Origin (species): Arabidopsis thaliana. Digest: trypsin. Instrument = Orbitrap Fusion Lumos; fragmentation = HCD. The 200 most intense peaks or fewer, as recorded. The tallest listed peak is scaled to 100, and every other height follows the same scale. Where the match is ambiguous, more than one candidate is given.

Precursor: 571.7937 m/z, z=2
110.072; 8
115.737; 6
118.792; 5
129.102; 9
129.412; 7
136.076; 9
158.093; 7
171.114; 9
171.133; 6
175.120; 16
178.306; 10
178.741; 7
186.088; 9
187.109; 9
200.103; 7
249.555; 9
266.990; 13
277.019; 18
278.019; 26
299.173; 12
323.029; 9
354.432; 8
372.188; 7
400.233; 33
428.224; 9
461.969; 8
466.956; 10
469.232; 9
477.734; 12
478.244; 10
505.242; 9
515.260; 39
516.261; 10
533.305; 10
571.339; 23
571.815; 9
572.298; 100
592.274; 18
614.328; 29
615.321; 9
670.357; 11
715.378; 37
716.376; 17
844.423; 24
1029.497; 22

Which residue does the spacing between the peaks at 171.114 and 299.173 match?
The step is 128.059; glutamine (Q) has residue mass 128.059 and matches it.

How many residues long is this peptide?
Its length is 11 residues.

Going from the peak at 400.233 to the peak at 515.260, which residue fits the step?
A difference of 115.027 is observed; it matches aspartate (D), residue mass 115.027.

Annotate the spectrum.
187.109 = y2 +PA, 400.233 = y4 +GR, 515.260 = y5 +D, 614.328 = y6 +V, 715.378 = y7 +T, 844.423 = y8 +E, 1029.497 = y10 +GQ, 171.114 = b2 +LG, 299.173 = b3 +Q, 477.734 = y9-H2O 2+, 158.093 = internal-GQ-CO, 186.088 = internal-GQ, 516.261 = y5 isotope, 716.376 = y7 isotope

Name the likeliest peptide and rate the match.
1) LGQETVDGRPA (confidence 99%)

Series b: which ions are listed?
b2 and b3.